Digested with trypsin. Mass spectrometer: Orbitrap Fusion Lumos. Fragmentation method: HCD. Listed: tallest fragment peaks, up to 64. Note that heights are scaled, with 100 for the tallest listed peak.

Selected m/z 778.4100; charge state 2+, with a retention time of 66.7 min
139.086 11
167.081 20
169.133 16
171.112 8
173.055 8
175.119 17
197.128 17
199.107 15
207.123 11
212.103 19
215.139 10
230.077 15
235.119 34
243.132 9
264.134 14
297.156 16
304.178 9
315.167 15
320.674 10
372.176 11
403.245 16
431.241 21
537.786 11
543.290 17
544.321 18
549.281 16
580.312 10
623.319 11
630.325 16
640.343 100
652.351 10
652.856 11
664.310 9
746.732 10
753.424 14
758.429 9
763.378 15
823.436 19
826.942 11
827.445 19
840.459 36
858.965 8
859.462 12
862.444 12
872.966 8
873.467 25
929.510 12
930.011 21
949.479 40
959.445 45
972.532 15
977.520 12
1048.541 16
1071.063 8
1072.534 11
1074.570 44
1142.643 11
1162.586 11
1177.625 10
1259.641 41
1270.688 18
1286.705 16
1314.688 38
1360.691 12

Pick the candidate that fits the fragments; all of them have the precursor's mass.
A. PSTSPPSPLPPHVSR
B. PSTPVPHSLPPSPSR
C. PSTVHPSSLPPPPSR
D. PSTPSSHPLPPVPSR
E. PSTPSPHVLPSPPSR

The answer is PSTPVPHSLPPSPSR, option B. Number of matched b and y ions: 3 for A, 9 for B, 2 for C, 2 for D and 5 for E.

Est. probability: 90%
Marked peaks: 175.119 (y1 +R), 543.290 (y5), 640.343 (y6 +P), 753.424 (y7 +L), 840.459 (y8 +S), 977.520 (y9 +H), 1074.570 (y10 +P), 537.786 (y10(2+)), 1270.688 (y12 +PV), 623.319 (y6-NH3), 823.436 (y8-NH3), 167.081 (b2-H2O), 431.241 (internal-PVPH)